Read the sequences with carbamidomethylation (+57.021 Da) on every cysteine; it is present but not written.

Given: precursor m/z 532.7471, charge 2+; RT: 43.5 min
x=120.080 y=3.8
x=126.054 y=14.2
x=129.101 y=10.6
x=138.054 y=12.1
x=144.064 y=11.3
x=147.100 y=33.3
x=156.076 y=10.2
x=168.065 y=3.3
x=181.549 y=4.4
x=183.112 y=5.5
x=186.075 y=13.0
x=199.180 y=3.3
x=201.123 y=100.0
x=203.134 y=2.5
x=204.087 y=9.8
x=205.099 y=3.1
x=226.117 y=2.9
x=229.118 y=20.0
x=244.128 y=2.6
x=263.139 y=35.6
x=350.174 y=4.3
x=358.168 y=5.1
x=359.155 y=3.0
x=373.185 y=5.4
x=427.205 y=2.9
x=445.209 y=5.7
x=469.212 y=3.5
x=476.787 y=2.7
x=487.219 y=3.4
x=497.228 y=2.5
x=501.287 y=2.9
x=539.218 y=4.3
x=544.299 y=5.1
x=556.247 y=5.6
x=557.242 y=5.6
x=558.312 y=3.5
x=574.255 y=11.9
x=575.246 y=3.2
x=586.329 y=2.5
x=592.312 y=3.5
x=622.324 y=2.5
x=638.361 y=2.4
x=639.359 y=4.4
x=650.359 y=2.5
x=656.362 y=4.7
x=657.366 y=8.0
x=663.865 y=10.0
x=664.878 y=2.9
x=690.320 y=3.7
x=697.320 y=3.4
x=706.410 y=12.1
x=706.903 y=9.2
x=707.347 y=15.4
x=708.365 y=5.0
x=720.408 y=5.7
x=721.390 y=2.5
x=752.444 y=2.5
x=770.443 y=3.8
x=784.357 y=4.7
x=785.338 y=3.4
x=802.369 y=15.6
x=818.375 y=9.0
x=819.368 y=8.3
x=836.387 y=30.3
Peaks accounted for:
a2: 201.123
y2: 263.139
y7: 836.387
b2: 229.118
b7: 802.369
y6: 707.347
y7-H2O: 818.375
y7-NH3: 819.368
internal DKNS: 445.209
b3: 358.168
b7-H2O: 784.357
y3: 350.174
immonium F: 120.080
y6-NH3: 690.320
y5: 592.312
b6-H2O: 697.320
internal EDKN: 487.219
b7-NH3: 785.338
Suggested sequence: DLEDKNSPF
Confidence: 0.99
Formula: C46H69N11O18; Backbone bonds with an ion: 5 of 8; From protein: FXYD domain-containing ion transport regulator 3 (FXYD3, Q14802); Taxon: Homo sapiens; Order not shown by the fragments: D1-L2, K5-N6, P8-F9

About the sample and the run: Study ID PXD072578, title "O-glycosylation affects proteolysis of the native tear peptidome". Origin (species): Homo sapiens. Endogenous (native) tear fluid peptides were profiled to characterise circulating O-glycopeptides and how O-glycan proximity affects proteolytic cleavage. Tear fluid from two individual donors and one pooled sample was analysed label-free without enzymatic digestion. Recorded for this sample: material: tear fluid; extract: endogenous peptides (10 kDa filtrate). Sample preparation did not include digestion with a protease. MS2 spectra: HCD, acquired on Orbitrap Eclipse.